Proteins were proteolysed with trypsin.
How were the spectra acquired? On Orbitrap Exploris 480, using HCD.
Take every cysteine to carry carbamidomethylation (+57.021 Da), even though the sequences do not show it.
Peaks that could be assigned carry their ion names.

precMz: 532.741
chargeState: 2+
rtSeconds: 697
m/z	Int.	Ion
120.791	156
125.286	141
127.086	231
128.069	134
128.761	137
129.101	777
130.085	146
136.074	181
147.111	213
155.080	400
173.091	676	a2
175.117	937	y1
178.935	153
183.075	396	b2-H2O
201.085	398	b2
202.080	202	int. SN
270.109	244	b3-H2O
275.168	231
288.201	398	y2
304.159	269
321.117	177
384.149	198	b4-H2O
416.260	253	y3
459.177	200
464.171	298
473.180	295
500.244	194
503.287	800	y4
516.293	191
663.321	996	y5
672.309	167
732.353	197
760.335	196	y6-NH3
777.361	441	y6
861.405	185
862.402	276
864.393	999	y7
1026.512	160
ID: EASNCSQLR
Confidence: 0.99
Mods: only the fixed ones; Chemical formula: C40H69N15O17S; Explained intensity: 56%; Cleavages seen: 7 of 8; Order taken from the database: E1-A2